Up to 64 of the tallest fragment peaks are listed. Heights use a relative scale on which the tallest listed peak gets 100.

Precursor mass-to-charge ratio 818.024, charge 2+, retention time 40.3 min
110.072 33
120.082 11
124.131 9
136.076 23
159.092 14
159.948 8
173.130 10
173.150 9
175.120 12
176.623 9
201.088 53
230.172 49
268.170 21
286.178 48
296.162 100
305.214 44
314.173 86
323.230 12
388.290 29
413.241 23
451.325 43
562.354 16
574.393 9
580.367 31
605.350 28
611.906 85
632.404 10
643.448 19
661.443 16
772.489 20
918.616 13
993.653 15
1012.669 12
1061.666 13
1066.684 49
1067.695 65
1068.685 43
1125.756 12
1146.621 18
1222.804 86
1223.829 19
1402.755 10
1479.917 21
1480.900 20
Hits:
  (ac)-ASLVPLK(tmtpro)EK(tmtpro), 0.99
Modifications: acetylation on the N-terminus, a TMTpro tag on K7 and a TMTpro tag on K9; Elemental formula: C63[13C]14H133N13[15N]4O20; Monoisotopic mass: 1634.0264 Da; Backbone bonds with an ion: 7 of 8; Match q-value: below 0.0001; Source protein: ATP synthase F(0) complex subunit f, mitochondrial (Atp5mf, P56135); Location: 2-10; Measured neutral mass: 1634.033 Da
Fragment annotation: [(451.33, "y1"), (580.37, "y2"), (1012.67, "y3"), (1125.76, "y4"), (1222.80, "y5"), (611.91, "y5²⁺"), (661.44, "y6²⁺"), (201.09, "b2"), (314.17, "b3"), (413.24, "b4"), (562.35, "y2-H2O"), (296.16, "b3-H2O"), (286.18, "a3"), (643.45, "int. PLK(tmtpro)"), (772.49, "int. PLK(tmtpro)E"), (305.21, "intact tag")]

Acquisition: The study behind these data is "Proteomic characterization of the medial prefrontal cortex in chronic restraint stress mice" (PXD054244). Organism(s): Mus musculus. Sample details: material: medial prefrontal cortex. Peptides were generated by digestion with trypsin. Spectra from Orbitrap Fusion Lumos.